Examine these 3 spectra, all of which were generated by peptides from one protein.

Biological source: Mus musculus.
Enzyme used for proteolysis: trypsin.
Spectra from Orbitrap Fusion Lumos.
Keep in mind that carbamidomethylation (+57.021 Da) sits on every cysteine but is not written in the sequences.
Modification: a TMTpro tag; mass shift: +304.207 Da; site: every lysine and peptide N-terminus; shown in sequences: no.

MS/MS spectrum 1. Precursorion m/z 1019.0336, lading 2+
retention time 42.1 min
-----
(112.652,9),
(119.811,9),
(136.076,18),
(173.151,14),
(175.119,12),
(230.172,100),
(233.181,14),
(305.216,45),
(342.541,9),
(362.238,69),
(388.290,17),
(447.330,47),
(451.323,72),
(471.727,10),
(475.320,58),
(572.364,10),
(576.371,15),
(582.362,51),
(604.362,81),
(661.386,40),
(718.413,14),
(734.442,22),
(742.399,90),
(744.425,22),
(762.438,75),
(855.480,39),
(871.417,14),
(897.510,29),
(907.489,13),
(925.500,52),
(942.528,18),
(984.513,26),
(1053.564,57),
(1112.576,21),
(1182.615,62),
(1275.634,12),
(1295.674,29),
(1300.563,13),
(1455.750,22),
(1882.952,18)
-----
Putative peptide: GIEGTYQELCMK
Estimated confidence: high, 90%
Competing matches: -
Annotation: 742.399 -> y3, 604.362 -> b3, 762.438 -> b5, 451.323 -> y1, 362.238 -> b1, 1182.615 -> b8, 475.320 -> b2, 1053.564 -> b7, 925.500 -> b6, 582.362 -> y2, 447.330 -> a2, 305.216 -> tag ion, 661.386 -> b4, 855.480 -> y4, 1295.674 -> b9, 897.510 -> a6, 984.513 -> y5, 744.425 -> b5-H2O, 734.442 -> a5, 1112.576 -> y6, 136.076 -> Imm-Y, 576.371 -> a3, 907.489 -> b6-H2O, 1275.634 -> y7

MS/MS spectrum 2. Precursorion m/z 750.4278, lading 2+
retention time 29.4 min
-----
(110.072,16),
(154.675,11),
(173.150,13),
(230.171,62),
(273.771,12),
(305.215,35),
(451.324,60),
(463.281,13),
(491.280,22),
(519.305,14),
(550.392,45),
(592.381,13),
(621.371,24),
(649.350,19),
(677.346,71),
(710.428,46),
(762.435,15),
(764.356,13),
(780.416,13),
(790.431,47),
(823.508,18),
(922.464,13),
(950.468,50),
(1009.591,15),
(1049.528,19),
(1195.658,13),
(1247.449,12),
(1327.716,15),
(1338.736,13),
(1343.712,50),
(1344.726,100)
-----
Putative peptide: GEGEICVK
Estimated confidence: very high, 99%
Competing matches: -
Annotation: 677.346 -> b4, 451.324 -> y1, 950.468 -> b6, 790.431 -> b5, 710.428 -> y3, 550.392 -> y2, 305.215 -> tag ion, 491.280 -> b2, 649.350 -> a4, 1049.528 -> b7, 823.508 -> y4, 762.435 -> a5, 922.464 -> a6, 463.281 -> a2

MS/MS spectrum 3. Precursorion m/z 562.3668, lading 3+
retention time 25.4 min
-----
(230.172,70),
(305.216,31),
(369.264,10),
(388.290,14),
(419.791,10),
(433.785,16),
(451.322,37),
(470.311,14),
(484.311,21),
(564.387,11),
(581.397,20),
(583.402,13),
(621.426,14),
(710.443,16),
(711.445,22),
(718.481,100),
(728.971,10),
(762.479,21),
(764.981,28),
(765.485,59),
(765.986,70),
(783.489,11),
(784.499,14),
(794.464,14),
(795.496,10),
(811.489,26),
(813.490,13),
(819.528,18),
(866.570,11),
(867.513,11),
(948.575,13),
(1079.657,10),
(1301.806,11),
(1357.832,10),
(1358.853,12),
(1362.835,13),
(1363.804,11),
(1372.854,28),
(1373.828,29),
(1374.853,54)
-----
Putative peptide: KETPGLK
Estimated confidence: very high, 99%
Competing matches: -
Annotation: 718.481 -> y4, 451.322 -> y1, 305.216 -> tag ion, 484.311 -> b3++, 819.528 -> y5, 433.785 -> b2++, 621.426 -> y3, 948.575 -> y6, 866.570 -> b2, 369.264 -> b1++

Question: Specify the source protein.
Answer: Long-chain-fatty-acid--CoA ligase 6 (Acsl6, Q91WC3).

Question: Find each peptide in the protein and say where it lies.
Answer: KETPGLK (216-222), GEGEICVK (504-511), GIEGTYQELCMK (616-627).

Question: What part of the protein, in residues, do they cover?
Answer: 4% of the sequence (27 out of 697 residues).